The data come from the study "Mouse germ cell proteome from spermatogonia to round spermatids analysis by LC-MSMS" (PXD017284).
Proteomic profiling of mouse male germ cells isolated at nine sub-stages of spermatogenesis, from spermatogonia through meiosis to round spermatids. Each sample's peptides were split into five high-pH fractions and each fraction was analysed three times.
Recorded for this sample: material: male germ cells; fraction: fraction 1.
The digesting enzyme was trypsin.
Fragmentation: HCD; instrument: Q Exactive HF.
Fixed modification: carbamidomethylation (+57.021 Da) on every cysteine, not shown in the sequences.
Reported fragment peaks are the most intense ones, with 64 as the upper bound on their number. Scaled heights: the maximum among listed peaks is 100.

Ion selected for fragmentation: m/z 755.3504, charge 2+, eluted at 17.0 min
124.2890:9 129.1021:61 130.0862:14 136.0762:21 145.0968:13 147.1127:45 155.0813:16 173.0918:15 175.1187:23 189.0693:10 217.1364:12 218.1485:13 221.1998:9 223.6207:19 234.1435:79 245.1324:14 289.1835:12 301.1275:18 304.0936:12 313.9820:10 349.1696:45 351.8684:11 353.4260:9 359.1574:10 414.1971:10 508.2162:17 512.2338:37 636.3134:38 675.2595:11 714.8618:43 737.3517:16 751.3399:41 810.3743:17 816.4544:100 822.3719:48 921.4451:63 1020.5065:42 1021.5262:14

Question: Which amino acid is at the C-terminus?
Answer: Lysine (K)

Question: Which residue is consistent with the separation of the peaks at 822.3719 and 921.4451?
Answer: With a residue mass of 99.0684, valine (V) matches the gap of 99.0732.

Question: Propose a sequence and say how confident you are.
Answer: ATEGMVVADKNCSK, probability 99%

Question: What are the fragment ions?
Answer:
129.1021 y1-H2O
130.0862 y1-NH3
145.0968 a2
147.1127 y1
155.0813 b2-H2O
173.0918 b2
189.0693 int. GM
234.1435 y2
359.1574 b4
508.2162 y4
636.3134 y5
751.3399 y6
822.3719 y7
921.4451 y8
1020.5065 y9